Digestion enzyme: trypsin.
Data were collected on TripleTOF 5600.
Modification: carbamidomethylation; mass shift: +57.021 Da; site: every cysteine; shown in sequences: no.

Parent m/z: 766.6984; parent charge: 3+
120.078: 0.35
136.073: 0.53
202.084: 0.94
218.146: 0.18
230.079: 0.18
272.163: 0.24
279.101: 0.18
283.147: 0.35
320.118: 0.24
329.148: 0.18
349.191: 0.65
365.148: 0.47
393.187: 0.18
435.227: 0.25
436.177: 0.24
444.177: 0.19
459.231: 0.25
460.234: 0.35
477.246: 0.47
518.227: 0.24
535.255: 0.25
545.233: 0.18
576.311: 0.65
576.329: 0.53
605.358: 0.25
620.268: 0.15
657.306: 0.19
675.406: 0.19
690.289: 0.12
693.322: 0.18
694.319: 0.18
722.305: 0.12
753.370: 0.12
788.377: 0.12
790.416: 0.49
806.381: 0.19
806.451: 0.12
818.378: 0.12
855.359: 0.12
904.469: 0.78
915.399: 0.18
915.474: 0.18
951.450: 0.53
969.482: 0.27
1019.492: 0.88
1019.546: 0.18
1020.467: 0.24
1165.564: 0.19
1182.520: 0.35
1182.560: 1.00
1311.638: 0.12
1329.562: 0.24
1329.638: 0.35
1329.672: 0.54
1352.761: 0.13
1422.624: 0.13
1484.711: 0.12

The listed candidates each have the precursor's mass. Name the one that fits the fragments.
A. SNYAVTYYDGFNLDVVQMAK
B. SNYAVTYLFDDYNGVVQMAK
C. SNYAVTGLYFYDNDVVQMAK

C, that is, SNYAVTGLYFYDNDVVQMAK.

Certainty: 0.99
Fragment assignments:
- 1182.560: y10+
- 202.084: b2+
- 1019.492: y9+
- 904.469: y8+
- 349.191: y3+
- 576.311: y5+
- 951.450: b9-H2O+
- 790.416: y7+
- 365.148: b3+
- 477.246: y4+
- 1329.638: y11+
- 120.078: immonium F
- 460.234: y4-NH3+
- 969.482: b9+
- 435.227: int YAVT
- 535.255: b5+
- 272.163: int AVT
- 436.177: b4+
- 518.227: b5-NH3+
- 444.177: int DNDV
- 279.101: int YD
- 693.322: b7+
- 218.146: y2+
- 230.079: int DN
- 329.148: int NDV
- 1311.638: y11-H2O+